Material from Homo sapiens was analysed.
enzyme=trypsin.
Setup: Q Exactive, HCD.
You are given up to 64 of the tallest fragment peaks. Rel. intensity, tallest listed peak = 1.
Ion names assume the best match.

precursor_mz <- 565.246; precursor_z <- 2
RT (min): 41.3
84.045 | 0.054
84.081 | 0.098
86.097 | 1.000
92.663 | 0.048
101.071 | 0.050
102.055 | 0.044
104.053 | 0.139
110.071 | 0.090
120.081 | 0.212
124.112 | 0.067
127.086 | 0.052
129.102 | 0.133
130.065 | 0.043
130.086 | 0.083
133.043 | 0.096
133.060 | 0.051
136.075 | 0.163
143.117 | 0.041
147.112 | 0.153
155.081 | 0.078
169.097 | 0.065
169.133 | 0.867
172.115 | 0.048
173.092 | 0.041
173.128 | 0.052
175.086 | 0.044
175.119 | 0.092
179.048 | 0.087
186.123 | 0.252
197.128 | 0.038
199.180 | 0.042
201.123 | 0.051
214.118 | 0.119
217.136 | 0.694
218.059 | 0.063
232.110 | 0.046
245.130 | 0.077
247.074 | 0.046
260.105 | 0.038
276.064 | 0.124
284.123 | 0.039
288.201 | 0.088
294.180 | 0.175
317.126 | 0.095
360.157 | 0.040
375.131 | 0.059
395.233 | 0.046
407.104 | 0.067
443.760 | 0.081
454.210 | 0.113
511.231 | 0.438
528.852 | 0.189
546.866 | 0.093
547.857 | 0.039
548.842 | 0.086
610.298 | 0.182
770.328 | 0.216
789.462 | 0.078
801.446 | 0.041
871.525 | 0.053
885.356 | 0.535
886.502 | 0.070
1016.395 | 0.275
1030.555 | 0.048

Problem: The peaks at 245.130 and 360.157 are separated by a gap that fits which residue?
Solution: The peaks are 115.027 apart, matching aspartate (D) with residue mass 115.027.

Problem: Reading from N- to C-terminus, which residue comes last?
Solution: Residue: lysine (K).

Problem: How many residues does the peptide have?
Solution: 9 residues long.

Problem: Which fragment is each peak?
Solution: {"147.112": "y(1) +K", "294.180": "y(2) +F", "454.210": "y(3) +C(cam)", "511.231": "y(4) +G", "610.298": "y(5) +V", "770.328": "y(6) +C(cam)", "885.356": "y(7) +D", "1016.395": "y(8) +M", "245.130": "b(2) +IM", "360.157": "b(3) +D", "129.102": "y(1)-H2O", "130.086": "y(1)-NH3", "217.136": "a(2)", "218.059": "int. GC(cam)", "232.110": "int. C(cam)V-CO", "247.074": "int. MD", "260.105": "int. C(cam)V", "276.064": "int. DC(cam)", "317.126": "int. C(cam)VG", "375.131": "int. DC(cam)V", "407.104": "int. MDC(cam)", "84.081": "immonium K-NH3", "86.097": "immonium L/I", "104.053": "immonium M", "120.081": "immonium F", "133.043": "immonium C(cam)"}

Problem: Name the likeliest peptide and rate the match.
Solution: IMDC(cam)VGC(cam)FK, confident